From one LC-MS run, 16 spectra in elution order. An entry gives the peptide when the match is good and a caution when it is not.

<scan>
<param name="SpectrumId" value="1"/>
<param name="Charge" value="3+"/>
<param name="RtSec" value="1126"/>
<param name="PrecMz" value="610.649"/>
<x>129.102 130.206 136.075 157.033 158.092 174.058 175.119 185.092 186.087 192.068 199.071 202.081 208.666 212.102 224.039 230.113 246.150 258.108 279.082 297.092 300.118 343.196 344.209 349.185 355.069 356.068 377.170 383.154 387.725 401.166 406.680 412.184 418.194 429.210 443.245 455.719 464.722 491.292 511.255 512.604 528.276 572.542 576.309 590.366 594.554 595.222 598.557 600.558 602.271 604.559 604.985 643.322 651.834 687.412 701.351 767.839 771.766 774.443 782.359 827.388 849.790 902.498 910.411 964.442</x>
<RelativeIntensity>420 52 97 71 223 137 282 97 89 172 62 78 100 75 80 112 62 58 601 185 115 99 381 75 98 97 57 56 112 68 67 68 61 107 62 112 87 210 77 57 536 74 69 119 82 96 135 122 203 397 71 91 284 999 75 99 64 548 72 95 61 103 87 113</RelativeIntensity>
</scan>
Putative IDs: {"NAKDVPSDTQSPVSTKR": "75%", "something else": "25%"}
Ion assignments:
y6	687.412
y7	774.443
b5	528.276
y6^2	344.209
y12^2	651.834
y1	175.119
a2	158.092
y4	491.292
y5	590.366
int. PSD	300.118
b9-H2O^2	455.719
y7^2	387.725
int. TQ	230.113
b4	429.210
y8	902.498
int. KDV	343.196
int. PS	185.092
b8	827.388
y12-NH3^2	643.322
b2	186.087
b9^2	464.722
b5-NH3	511.255
int. TQ-H2O	212.102
int. PSDT	401.166
b4-NH3	412.184
y4^2	246.150
y8-NH3^2	443.245

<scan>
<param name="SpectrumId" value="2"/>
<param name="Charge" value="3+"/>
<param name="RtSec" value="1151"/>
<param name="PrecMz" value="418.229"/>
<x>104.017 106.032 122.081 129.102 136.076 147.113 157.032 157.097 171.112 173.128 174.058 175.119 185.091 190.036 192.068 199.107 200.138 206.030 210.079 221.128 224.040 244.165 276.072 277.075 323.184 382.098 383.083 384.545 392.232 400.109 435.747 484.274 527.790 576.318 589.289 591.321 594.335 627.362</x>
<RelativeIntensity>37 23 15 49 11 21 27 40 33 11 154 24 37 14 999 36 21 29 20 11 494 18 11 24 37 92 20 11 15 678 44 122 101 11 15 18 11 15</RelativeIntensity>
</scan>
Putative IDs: {"TPSPSGVAAGRPR": "90%"}
Formula: C52H89N19O17
Calculated mass: 1251.6684 Da
Share of listed intensity explained: 13%
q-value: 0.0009
Residues the ladder does not order: G6-V7, A8-P12
Ion assignments:
y10^2	484.274
y11^2	527.790
y9^2	435.747
y10^3	323.184
b2	199.107
a2	171.112
y1	175.119
y8^2	392.232
y6	627.362
y12^2	576.318
y12^3	384.545

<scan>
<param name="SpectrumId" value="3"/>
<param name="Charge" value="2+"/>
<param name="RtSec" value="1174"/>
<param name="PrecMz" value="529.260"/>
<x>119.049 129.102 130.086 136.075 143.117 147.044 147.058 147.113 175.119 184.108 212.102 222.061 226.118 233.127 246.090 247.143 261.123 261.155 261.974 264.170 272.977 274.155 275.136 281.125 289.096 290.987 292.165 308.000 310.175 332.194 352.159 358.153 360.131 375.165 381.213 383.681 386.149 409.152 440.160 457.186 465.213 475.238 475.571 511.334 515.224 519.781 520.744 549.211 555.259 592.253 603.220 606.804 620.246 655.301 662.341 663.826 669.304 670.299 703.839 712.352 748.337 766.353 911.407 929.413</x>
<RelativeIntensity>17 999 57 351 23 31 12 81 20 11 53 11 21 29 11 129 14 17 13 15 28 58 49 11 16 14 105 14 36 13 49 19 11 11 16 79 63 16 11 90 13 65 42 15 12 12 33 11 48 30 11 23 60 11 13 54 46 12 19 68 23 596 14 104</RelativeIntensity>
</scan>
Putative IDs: {"KYPNC(+71.04)AYK": "99%"}
Formula: C48H72N12O13S
Calculated mass: 1056.5063 Da
Share of listed intensity explained: 79%
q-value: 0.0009
Residues the ladder does not order: none
Ion assignments:
y1-H2O	129.102
y6	766.353
imm Y	136.075
b2	292.165
y7	929.413
int. PNC(+71.04)A	457.186
y1	147.113
y6^2	383.681
int. PNC(+71.04)	386.149
int. PNC(+71.04)AY	620.246
b2-H2O	274.155
y1-NH3	130.086
int. PN	212.102
b2-NH3	275.136
y4	555.259
y5	669.304
y2	310.175
precursor-NH3^2	520.744
int. YP-CO	233.127
b6	748.337
int. C(+71.04)AY	409.152
int. NC(+71.04)	289.096
y3	381.213
a2	264.170
b7	911.407
int. YP	261.123
y7^2	465.213
int. NC(+71.04)A	360.131
y6-NH3^2	375.165
int. PN-CO	184.108
int. C(+71.04)A	246.090
int. YPNC(+71.04)	549.211

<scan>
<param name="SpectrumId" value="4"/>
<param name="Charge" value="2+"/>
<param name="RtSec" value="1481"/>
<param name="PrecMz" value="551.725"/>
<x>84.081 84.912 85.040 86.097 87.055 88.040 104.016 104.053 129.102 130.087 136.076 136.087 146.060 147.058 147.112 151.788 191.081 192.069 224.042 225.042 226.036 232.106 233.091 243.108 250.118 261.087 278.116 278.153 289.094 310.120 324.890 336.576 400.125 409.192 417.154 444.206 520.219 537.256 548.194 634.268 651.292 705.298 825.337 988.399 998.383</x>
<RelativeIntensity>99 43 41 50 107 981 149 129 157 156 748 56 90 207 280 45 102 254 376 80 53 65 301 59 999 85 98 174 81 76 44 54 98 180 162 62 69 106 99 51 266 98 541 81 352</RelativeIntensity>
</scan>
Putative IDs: {"NYC(+71.04)NQMMK": "99%"}
Formula: C44H71N13O14S3
Calculated mass: 1101.4406 Da
Share of listed intensity explained: 56%
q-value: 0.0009
Residues the ladder does not order: none
Ion assignments:
a2	250.118
imm Y	136.076
y6	825.337
y1	147.112
y5	651.292
y3	409.192
y2	278.153
int. C(+71.04)NQ	417.154
y1-H2O	129.102
y1-NH3	130.087
imm M	104.053
a1	87.055
y4	537.256
imm K-NH3	84.081
b4-H2O	548.194
b2	278.116
b2-NH3	261.087
y7	988.399
int. C(+71.04)N	289.094
y4-NH3	520.219
int. NQ	243.108
y5-NH3	634.268

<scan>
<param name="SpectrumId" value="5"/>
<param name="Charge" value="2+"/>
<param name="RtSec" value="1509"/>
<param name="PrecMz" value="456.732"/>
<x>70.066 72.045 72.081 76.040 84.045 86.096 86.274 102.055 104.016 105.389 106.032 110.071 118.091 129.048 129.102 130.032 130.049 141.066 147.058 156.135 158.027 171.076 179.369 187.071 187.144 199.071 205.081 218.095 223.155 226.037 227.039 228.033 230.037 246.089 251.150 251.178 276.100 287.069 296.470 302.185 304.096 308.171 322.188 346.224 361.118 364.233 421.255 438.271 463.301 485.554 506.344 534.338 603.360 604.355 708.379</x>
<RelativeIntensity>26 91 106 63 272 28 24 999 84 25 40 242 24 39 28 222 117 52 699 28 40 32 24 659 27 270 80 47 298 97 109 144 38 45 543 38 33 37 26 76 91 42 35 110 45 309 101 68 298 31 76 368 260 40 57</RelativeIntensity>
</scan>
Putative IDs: {"HIIVAC(+71.04)EG": "99%"}
Formula: C39H65N11O12S
Calculated mass: 911.4535 Da
Share of listed intensity explained: 61%
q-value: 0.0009
Residues the ladder does not order: H1-I2
Ion assignments:
imm E	102.055
y2-H2O	187.071
b2	251.150
b5	534.338
b3	364.233
a2	223.155
b4	463.301
imm E-H2O	84.045
imm H	110.071
b3-H2O	346.224
imm V	72.081
int. C(+71.04)E	304.096
y2	205.081
a5	506.344
y1	76.040
b6	708.379
int. AC(+71.04)-CO	218.095
y3-H2O	361.118
int. AC(+71.04)	246.089
int. C(+71.04)E-CO	276.100
imm L/I	86.096

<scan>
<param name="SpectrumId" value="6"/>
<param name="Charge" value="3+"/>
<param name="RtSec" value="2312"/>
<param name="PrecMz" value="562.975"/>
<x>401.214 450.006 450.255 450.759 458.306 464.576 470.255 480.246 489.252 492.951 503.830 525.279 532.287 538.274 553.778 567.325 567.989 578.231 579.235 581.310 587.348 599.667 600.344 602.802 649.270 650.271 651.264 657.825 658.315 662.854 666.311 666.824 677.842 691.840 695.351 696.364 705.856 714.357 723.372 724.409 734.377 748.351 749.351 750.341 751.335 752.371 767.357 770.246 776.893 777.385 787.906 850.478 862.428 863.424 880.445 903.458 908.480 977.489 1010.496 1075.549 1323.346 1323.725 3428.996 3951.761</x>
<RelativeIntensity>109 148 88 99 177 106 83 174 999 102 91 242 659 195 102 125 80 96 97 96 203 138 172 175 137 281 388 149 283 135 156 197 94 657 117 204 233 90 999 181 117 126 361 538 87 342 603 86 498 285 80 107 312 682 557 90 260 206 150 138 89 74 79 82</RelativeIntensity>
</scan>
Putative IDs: {"LKLQETAYH(+15.99)ELVAR": "25%", "something else": "75%"}
Ion assignments:
y12^2	723.372
y11-NH3^2	658.315
y13^3	525.279
y5	587.348
y11^2	666.824
y9^2	538.274
y4	458.306
y10^2	602.802
y11-H2O^2	657.825
y9	1075.549
b11-H2O^2	662.854
y7	903.458
y12-H2O^2	714.357

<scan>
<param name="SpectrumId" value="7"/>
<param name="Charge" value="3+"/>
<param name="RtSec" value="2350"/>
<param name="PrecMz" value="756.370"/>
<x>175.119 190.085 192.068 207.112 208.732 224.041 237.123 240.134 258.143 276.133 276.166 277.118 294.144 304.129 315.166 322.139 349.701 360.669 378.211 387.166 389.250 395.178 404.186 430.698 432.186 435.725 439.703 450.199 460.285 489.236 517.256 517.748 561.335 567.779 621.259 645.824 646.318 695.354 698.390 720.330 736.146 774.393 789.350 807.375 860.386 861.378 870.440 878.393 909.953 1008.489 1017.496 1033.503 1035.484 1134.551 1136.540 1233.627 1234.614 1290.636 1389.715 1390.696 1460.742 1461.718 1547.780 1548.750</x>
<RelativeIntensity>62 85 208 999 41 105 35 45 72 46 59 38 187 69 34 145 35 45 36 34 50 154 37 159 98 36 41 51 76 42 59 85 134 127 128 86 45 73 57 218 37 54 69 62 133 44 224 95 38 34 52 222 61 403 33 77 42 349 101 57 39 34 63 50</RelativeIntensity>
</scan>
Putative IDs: no confident match

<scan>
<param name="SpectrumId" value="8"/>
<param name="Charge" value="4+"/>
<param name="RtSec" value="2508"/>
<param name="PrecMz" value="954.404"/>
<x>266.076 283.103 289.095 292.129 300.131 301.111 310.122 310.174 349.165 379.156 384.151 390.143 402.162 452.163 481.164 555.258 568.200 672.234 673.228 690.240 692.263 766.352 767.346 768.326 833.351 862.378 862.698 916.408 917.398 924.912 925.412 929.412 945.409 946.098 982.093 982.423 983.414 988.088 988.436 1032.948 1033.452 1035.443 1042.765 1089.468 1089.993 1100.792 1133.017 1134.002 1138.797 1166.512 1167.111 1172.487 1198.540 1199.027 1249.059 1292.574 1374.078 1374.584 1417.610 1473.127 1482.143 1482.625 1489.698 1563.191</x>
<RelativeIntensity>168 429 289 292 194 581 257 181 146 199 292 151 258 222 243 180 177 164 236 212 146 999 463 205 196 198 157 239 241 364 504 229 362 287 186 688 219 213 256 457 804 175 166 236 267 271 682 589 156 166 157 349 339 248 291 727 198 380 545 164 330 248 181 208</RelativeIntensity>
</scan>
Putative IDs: {"N(+0.98)GQTNC(+71.04)YQSYSTMSITDC(+71.04)RETGSSKYPNC(+71.04)AYK": "90%", "NGQ(+0.98)TNC(+71.04)YQSYSTMSITDC(+71.04)RETGSSKYPNC(+71.04)AYK": "5%"}
Same sequence; the site is what is uncertain.
Formula: C157H240N44O59S4
Calculated mass: 3813.6015 Da
Share of listed intensity explained: 61%
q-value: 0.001
Residues the ladder does not order: N1-Q3, N5-C6, S14-I15, C18-K25, P27-N28, C29-A30, Y31-K32
Ion assignments (best match):
y6	766.352
y17^2 iso1	1033.452
y22^2	1292.574
y16^2	982.423
y19^2	1133.017
b3	301.111
y24^2	1417.610
y15^2 iso1	925.412
y17^2	1032.948
b3-H2O	283.103
y23^2 iso1	1374.584
y15^2	924.912
y24^3	945.409
y20^2	1198.540
int. YQ	292.129
b4-H2O	384.151
y21^2	1249.059
int. NC(+71.04)	289.095
b4	402.162
y23^3	916.408
b6-NH3	673.228
y7	929.412
y25^3	988.088
b6	690.240
y26^2	1563.191
int. YQS	379.156
y23^2	1374.078
y2	310.174
y4	555.258
y25-NH3^2	1473.127
b6-H2O	672.234
int. TNC(+71.04)	390.143

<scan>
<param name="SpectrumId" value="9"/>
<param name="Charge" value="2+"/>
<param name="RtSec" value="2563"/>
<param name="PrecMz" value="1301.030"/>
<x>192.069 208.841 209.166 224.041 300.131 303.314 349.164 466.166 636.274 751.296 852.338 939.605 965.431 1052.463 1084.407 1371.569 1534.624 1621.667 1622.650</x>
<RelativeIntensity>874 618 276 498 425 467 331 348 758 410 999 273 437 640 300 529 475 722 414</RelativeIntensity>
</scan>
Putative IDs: {"NGQTNC(+71.04)YQSYSTMSITDC(+71.04)RETG": "90%"}
Formula: C103H161N31O42S3
Calculated mass: 2600.0578 Da
Share of listed intensity explained: 55%
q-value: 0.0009
Residues the ladder does not order: N1-Q3, T4-Y7, S11-M13, I15-T16, C18-G22
Ion assignments:
b7	852.338
y5	636.274
y14	1621.667
y9	1052.463
y12	1371.569
y13	1534.624
y8	965.431
b3	300.131
y6	751.296

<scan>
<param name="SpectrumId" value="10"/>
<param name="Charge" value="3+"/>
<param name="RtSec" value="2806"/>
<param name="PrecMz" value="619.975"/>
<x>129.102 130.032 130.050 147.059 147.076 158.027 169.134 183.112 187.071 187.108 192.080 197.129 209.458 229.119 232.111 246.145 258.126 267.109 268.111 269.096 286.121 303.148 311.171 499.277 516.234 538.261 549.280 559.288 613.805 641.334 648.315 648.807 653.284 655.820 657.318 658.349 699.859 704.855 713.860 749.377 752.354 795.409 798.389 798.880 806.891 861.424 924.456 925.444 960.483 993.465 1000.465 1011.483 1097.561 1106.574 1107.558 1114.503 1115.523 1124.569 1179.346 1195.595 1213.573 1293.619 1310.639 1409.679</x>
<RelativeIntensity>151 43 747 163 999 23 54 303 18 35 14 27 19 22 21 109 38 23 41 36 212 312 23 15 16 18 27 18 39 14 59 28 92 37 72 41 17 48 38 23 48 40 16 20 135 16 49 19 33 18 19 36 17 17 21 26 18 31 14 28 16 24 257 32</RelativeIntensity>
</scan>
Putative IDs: {"C(+71.04)KPVNTFVHESLADVQ": "99%"}
Formula: C81H128N22O26S
Calculated mass: 1856.9091 Da
Share of listed intensity explained: 65%
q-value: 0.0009
Residues the ladder does not order: C1-K2, P3-F7, V8-H9
Ion assignments:
y1	147.076
y1-NH3	130.050
b2	303.148
b2-NH3	286.121
a1	147.059
b14^2	806.891
y2	246.145
b11^2	657.318
b11-H2O^2	648.315
int. PV-CO	169.134
b12-H2O^2	704.855
b10^2	613.805
b12^2	713.860
b12-NH3	1409.679
b11-NH3^2	648.807
b9^2	549.280
int. PV	197.129
b13^2	749.377
int. PVN	311.171
int. HE	267.109
y2-NH3	229.119
int. AD	187.071
int. PVNTF	559.288
b9	1097.561
b7	861.424

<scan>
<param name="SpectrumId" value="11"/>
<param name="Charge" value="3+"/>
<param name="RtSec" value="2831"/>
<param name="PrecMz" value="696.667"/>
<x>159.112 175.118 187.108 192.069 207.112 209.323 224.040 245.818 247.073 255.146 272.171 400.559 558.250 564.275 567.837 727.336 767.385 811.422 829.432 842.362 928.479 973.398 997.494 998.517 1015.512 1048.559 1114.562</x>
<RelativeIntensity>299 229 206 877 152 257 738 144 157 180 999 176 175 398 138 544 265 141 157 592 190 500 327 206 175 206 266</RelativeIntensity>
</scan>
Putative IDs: {"VSNIRDGSVSVMDYYEPR with an M+1 precursor": "99%"}
Formula: C89H139N25O31S
Calculated mass: 2085.9790 Da
Share of listed intensity explained: 55%
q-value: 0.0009
Residues the ladder does not order: V1-S2, N3-V9, Y15-E16
Ion assignments:
y2	272.171
y6	842.362
y5	727.336
y7	973.398
y4	564.275
b10-H2O	997.494
a2	159.112
y1	175.118
b2	187.108
b9	928.479
y2-NH3	255.146
b10	1015.512
int. MD	247.073

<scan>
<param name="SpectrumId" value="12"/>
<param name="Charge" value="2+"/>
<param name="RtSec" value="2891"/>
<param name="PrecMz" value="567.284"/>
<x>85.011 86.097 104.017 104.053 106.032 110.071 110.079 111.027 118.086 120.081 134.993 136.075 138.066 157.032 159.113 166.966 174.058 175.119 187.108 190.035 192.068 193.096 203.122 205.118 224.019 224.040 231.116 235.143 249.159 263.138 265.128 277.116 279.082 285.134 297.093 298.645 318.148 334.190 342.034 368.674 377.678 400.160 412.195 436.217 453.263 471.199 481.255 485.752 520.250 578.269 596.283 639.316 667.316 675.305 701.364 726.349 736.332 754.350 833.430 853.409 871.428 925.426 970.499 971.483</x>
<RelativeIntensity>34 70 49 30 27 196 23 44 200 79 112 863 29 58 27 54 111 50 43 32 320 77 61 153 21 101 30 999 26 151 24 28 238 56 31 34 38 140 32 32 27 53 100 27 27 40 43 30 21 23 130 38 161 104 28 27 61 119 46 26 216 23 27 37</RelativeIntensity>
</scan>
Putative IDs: {"YVPVHFDASV": "98%"}
Formula: C54H76N12O15
Calculated mass: 1132.5553 Da
Share of listed intensity explained: 58%
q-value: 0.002
Residues the ladder does not order: P3-V4, H5-A8
Ion assignments:
a2	235.143
imm Y	136.075
y8	871.428
y1	118.086
imm H	110.071
int. PVHFDA	667.316
y2	205.118
b2	263.138
int. PVHFD	596.283
y6	675.305
imm F	120.081
int. HF	285.134
int. HFD	400.160
int. PVHF	481.255
y2-H2O	187.108
int. HFDA	471.199
y9^2	485.752
y8^2	436.217
y9	970.499

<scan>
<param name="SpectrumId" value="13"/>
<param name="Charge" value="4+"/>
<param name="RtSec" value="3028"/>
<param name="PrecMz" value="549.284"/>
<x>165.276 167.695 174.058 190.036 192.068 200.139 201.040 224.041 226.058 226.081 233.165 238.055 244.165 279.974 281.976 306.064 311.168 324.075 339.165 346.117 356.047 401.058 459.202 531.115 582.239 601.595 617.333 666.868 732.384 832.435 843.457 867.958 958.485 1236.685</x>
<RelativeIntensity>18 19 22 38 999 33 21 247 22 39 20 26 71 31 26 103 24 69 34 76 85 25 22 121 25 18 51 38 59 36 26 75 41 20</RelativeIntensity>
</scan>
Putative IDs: {"C(+71.04)GNIASIMVFKDVNTREPK with an M+1 precursor": "99%"}
Formula: C94H157N27O29S2
Calculated mass: 2192.1082 Da
Share of listed intensity explained: 19%
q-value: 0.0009
Residues the ladder does not order: C1-N3, S6-I7, F10-K11, V13-E17, P18-K19
Ion assignments:
b3	346.117
y15^2	867.958
y2	244.165
y12^2	732.384
y10^2	617.333
y8	958.485
y11^2	666.868
y14^2	832.435
y7	843.457
b4	459.202

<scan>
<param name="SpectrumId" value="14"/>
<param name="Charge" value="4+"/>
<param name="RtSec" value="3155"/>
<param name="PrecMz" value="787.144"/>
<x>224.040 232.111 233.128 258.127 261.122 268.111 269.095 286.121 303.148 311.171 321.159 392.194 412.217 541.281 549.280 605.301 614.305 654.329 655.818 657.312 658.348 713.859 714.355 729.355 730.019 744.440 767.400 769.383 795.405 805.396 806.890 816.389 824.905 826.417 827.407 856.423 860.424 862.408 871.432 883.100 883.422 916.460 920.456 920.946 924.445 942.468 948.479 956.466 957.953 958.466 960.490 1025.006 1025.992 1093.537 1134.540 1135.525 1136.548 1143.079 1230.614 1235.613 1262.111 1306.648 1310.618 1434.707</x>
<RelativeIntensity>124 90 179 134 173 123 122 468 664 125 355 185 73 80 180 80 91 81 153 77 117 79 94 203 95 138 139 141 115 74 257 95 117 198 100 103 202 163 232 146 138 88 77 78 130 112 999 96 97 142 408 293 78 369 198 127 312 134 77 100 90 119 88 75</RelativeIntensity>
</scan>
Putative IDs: {"C(+71.04)KPVNTFVHESLADVQAVC(+71.04)SQK(+14.02)NVAC(+71.04)K": "85%", "something else": "15%"}
Formula: C134H221N39O42S3
Calculated mass: 3144.5518 Da
Share of listed intensity explained: 65%
Residues the ladder does not order: C1-K2, P3-V4, N5-T6, E10-S11, C19-K22, N23-V24, C26-K27
Ion assignments:
y25^3	948.479
b2	303.148
b2-NH3	286.121
b8	960.490
y19^2	1093.537
y2	321.159
y9	1136.548
y18^2	1025.006
b14^2	806.890
y19^3	729.355
y15^2	860.424
y20-NH3^2	1134.540
y3	392.194
b9^2	549.280
y23^3	883.100
y13^2	767.400
y20^2	1143.079
int. PVN	311.171
y11	1306.648
y14^2	824.905
int. PVNTFV	658.348
b25^3	942.468
b15^2	856.423
y10	1235.613
y14-NH3^2	816.389
b6	714.355
b22-H2O^2	1262.111
y5	605.301
b12^2	713.859
b16^2	920.456
b11^2	657.312
y12	1434.707
int. PVNT	412.217

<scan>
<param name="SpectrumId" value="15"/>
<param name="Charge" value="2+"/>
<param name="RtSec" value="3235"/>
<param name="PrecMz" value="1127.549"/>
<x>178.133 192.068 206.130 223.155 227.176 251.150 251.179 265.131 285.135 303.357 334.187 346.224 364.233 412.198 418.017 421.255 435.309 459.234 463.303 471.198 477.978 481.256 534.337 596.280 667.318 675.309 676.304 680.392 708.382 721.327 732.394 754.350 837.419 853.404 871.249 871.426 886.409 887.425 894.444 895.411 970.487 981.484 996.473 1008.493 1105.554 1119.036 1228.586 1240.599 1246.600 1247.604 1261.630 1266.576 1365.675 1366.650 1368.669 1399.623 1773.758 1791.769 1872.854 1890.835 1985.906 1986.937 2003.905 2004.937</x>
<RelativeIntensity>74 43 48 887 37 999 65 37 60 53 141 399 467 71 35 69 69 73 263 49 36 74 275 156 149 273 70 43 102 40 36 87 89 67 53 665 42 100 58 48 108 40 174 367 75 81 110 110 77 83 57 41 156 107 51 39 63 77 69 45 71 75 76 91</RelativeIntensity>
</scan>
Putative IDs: {"HIIVAC(+71.04)EGNP(+15.99)YVPVHFDASV": "70%", "something else": "30%"}
Ion assignments:
b2	251.150
a2	223.155
y8	871.426
b3	364.233
b3-H2O	346.224
b9	1008.493
b5	534.337
y6	675.309
b4	463.303
int. PVHFD	596.280
b12-H2O	1365.675
int. PVHFDA	667.318
int. PVH	334.187
y11-H2O	1228.586
y9	970.487
b12-NH3	1366.650
b6	708.382
b7	837.419
y11 iso1	1247.604
precursor-NH3^2	1119.036
y16	1791.769
y11	1246.600
y18	2003.905
y18-NH3	1986.937
int. PVHF	481.256
y18-H2O	1985.906
a4	435.309
y17-H2O	1872.854
y8-H2O	853.404
y16-H2O	1773.758
int. HF	285.135
b8	894.444
int. HFDA	471.198
y17	1890.835
a6	680.392
b11-H2O	1266.576
int. II	227.176

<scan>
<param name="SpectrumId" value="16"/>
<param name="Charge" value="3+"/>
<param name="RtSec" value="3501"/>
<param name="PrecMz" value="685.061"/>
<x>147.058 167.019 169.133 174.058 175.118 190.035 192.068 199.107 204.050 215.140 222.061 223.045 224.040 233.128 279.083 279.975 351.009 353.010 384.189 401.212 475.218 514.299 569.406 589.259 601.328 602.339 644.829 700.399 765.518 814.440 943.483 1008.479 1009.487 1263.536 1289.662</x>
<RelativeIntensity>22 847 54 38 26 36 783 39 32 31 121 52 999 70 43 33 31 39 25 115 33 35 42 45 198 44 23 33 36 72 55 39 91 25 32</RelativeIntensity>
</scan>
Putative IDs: {"LKTLLPVPTFENVSIPER": "99%"}
Formula: C95H157N23O27
Calculated mass: 2052.1619 Da
Share of listed intensity explained: 16%
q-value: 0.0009
Residues the ladder does not order: L1-L5, P6-V7, P8-F10, P16-E17
Ion assignments:
y5	601.328
y3	401.212
y7	814.440
y8	943.483
b5	569.406
b7	765.518
y4	514.299
y6	700.399
y1	175.118
y3-NH3	384.189
y11^2	644.829

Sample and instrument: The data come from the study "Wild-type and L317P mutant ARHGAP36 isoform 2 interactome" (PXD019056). The origin of the sample is Mus musculus. Sample conditions: strain: NIH-3T3; material: fibroblast cells; treatment: retroviral transduction of ARHGAP36-LAP; time: 24 hours after transduction; medium: DMEM with 10% calf serum; extract: LAP tandem affinity purification (anti-GFP and S-protein beads), on-bead digest. Proteolysis: trypsin.